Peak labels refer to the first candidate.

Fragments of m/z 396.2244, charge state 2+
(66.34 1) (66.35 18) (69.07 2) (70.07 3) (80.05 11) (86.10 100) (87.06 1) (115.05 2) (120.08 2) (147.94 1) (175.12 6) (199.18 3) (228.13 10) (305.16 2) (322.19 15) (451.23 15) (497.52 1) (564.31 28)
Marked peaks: y1 (175.12) | y2 (322.19) | y3 (451.23) | y4 (564.31) | b2 (115.05) | b3 (228.13) | y2-NH3 (305.16) | a2 (87.06) | imm. L/I (86.10) | imm. F (120.08)
Peptide call: GGILEFR
ID confidence: 0.99
Modified residues: none; Chemical formula: C36H58N10O10; Theoretical neutral mass: 790.4337 Da; Mass error: +0.6 ppm; Taxon: Nitrososphaera viennensis

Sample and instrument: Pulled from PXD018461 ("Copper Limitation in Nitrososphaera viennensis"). The sample originates from Nitrososphaera viennensis EN76. Sample details: strain: EN76; material: cells; treatment: copper limitation (TETA chelator); time: 13 days; extract: TRIzol protein extract. For digestion, trypsin was used. Recorded on Q Exactive Plus. Fragment peaks have been charge-reduced to 1+ wherever their charge could be determined.